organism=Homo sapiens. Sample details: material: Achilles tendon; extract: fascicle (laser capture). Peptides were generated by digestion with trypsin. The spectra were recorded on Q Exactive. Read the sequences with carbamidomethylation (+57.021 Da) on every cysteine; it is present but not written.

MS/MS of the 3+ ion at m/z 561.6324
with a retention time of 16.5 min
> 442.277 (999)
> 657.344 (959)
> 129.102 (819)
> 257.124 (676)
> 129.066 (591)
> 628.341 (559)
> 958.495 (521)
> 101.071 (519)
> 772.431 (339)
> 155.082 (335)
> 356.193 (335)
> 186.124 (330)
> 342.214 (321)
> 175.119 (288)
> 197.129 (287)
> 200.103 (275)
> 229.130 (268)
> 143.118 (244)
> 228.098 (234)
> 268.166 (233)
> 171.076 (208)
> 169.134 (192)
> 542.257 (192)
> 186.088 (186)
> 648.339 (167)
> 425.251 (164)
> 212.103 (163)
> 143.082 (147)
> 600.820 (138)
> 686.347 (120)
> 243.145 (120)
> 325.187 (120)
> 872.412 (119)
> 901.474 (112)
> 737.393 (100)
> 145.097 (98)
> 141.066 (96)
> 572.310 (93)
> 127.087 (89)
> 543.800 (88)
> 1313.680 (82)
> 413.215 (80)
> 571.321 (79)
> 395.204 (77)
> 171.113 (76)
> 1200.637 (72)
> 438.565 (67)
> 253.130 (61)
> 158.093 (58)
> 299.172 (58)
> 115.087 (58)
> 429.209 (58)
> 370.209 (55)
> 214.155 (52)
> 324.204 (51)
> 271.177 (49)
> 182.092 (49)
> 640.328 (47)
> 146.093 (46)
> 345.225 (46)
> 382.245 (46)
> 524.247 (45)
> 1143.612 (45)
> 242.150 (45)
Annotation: none made
Sequences that fit: no confident match
Measured neutral mass: 1681.875 Da